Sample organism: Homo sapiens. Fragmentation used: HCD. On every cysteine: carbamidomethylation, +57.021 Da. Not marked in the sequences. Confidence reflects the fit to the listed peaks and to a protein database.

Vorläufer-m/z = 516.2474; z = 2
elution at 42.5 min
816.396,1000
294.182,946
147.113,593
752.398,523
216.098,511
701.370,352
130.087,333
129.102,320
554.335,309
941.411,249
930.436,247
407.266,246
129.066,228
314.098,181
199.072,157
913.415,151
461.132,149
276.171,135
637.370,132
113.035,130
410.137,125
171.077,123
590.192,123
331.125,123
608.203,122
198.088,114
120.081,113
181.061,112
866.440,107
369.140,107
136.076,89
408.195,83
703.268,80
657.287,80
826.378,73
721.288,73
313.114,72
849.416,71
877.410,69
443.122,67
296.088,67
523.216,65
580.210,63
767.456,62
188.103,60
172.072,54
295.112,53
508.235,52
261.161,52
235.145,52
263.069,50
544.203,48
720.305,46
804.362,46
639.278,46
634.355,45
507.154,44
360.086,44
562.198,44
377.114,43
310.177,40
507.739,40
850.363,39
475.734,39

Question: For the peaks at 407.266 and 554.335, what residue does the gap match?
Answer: The match is phenylalanine (F): gap 147.069, residue mass 147.068.

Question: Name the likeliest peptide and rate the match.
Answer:
  TNDM[Oxidation]FLFK - 99%

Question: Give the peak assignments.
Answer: 147.113: y1 | 294.182: y2 | 407.266: y3 | 554.335: y4 | 701.370: y5 | 816.396: y6 | 930.436: y7 | 216.098: b2 | 331.125: b3 | 129.102: y1-18 | 130.087: y1-17 | 276.171: y2-18 | 637.370: y5-64 | 752.398: y6-64 | 866.440: y7-64 | 913.415: y7-17 | 198.088: b2-18 | 199.072: b2-17 | 313.114: b3-18 | 314.098: b3-17 | 461.132: b4-17 | 608.203: b5-17 | 720.305: b6-18 | 721.288: b6-17 | 188.103: a2 | 507.739: precursor-17(2+) | 261.161: internal FL | 263.069: internal DM[Oxidation] | 295.112: internal M[Oxidation]F | 377.114: internal NDM[Oxidation] | 408.195: internal M[Oxidation]FL | 410.137: internal DM[Oxidation]F | 120.081: Imm-F

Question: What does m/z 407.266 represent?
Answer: The ion at m/z 407.266 is y3, corresponding to the last 3 residues (LFK), charge 1+.

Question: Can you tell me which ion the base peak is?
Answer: What appears at m/z 816.396 is y6, namely the last 6 residues (DMFLFK), charge 1+.

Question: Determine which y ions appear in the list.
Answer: y1, y2, y3, y4, y5, y6 and y7.

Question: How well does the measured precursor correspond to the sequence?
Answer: Taking 516.2470 as the calculated m/z, the error equals +0.9 ppm.